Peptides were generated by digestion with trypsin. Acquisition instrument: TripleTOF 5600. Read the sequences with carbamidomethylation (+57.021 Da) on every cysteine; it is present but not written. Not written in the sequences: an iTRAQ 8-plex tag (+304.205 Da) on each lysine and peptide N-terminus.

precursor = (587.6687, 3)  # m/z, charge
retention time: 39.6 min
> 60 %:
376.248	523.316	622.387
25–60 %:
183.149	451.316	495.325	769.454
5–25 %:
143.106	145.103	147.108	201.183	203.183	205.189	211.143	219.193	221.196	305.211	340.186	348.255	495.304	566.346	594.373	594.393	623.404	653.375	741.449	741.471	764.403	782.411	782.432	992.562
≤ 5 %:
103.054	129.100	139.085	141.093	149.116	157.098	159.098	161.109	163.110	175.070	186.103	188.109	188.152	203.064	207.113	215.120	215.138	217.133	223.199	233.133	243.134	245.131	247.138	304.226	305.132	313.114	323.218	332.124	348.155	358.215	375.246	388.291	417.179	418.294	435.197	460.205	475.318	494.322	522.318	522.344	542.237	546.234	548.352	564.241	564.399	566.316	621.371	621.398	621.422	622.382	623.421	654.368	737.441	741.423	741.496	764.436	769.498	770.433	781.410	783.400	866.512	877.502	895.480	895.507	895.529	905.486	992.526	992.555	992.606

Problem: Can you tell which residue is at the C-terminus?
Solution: Lysine, i.e. K.

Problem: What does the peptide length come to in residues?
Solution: Its length is 10 residues.

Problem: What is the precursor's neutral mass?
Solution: Evaluating 3 × (m/z − 1.00728) gives 1759.984 Da.

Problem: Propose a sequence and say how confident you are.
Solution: AFVFPIESDK [confident, 99%]

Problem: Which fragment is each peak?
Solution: [(451.316, "y1"), (566.346, "y2"), (653.375, "y3"), (782.411, "y4"), (895.507, "y5"), (992.555, "y6"), (376.248, "b1"), (523.316, "b2"), (622.387, "b3"), (769.454, "b4"), (866.512, "b5"), (764.403, "y4-H2O"), (877.502, "y5-H2O"), (348.255, "a1"), (495.325, "a2"), (594.393, "a3"), (175.070, "internal-SD-CO"), (183.149, "internal-PI-CO"), (203.064, "internal-SD"), (211.143, "internal-PI"), (215.138, "internal-IE-CO"), (243.134, "internal-IE"), (340.186, "internal-PIE"), (358.215, "internal-FPI"), (305.211, "whole tag")]